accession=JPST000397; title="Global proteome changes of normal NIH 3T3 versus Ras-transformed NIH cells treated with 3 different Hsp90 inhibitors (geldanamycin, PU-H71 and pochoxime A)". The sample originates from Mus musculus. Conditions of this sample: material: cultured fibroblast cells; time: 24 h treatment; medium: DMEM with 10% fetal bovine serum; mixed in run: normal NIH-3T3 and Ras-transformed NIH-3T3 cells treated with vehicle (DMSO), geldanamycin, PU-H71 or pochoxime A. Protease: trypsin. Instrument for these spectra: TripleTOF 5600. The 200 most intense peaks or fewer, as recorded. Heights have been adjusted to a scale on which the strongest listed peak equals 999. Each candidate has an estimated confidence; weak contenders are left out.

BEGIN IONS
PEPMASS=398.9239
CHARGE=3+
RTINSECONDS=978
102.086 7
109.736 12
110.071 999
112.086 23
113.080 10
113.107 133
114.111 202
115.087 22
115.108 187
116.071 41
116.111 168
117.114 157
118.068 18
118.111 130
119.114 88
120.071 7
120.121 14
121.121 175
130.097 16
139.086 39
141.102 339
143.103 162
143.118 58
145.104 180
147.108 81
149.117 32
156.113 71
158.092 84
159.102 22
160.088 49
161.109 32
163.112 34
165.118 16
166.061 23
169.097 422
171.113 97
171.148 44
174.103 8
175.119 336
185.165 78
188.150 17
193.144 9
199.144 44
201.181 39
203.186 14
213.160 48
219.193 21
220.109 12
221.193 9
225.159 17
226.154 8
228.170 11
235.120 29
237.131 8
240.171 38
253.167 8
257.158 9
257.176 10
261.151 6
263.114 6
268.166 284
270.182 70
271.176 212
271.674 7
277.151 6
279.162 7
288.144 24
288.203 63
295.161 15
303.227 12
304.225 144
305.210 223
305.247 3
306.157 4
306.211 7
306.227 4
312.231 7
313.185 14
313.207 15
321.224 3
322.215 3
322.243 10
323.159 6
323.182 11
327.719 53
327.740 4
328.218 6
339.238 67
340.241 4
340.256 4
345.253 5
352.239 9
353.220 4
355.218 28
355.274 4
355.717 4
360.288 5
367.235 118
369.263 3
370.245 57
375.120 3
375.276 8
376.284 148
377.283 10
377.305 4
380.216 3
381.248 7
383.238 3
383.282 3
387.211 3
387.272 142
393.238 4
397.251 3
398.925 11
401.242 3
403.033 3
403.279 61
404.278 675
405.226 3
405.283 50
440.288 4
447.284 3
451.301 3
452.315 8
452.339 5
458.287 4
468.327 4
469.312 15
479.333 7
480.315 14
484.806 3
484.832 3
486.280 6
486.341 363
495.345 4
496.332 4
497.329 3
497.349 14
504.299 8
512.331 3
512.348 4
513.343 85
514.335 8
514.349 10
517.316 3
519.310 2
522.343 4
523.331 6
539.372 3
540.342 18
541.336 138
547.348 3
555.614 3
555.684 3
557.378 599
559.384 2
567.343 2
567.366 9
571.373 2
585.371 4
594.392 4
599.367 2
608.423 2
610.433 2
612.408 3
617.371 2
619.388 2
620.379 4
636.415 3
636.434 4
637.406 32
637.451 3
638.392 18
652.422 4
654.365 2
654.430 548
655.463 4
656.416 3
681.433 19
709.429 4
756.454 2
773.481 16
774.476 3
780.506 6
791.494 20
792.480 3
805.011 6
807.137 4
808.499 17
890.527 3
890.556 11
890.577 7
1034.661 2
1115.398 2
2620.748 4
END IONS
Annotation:
  175.12 y1+ +R
  288.20 y2+ +I
  387.27 y3+ +V
  486.34 y4+ +V
  557.38 y5+ +A
  654.43 y6+ +P
  327.72 y6++
  791.49 y7+ +H
  404.28 b1+ +(itraq8)-V
  541.34 b2+ +H
  271.18 b2++
  638.39 b3+ +P
  709.43 b4+ +A
  355.22 b4++
  808.50 b5+ +V
  158.09 y1-NH3+
  369.26 y3-H2O+
  370.25 y3-NH3+
  468.33 y4-H2O+
  469.31 y4-NH3+
  637.41 y6-NH3+
  523.33 b2-H2O+
  620.38 b3-H2O+
  376.28 a1+
  513.34 a2+
  681.43 a4+
  780.51 a5+
  398.93 parent+++
  141.10 PA-CO internal
  143.12 AV-CO internal
  169.10 PA internal
  171.11 AV internal
  171.15 VV-CO internal
  185.17 VI-CO internal
  199.14 VV internal
  213.16 VI internal
  235.12 HP internal
  268.17 PAV internal
  270.18 AVV internal
  306.16 HPA internal
  312.23 VVI internal
  367.24 PAVV internal
  405.23 HPAV internal
  480.32 PAVVI internal
  110.07 imm H
  112.09 imm R-NH3
  305.21 whole tag
  113.11 reporter
  114.11 reporter
  115.11 reporter
  116.11 reporter
  117.11 reporter
  118.11 reporter
  119.11 reporter
  120.12 reporter
  121.12 reporter
  306.21 whole tag isotope
  328.22 y6++ isotope
  355.72 b4++ isotope
  405.28 b1+ isotope
  514.35 a2+ isotope
Peptide matches:
- (itraq8)-VHPAVVIR (prob. 0.99)
Modifications: an iTRAQ 8-plex tag on the N-terminus
Molecular formula: C48[13C]7H95N16[15N]O12
Calculated monoisotopic mass: 1193.7551 Da
Matched intensity: 81%
Cleavages seen: 7 of 7
Protein: Large ribosomal subunit protein uL14 (Rpl23, P62830)
Observed mass: 1193.750 Da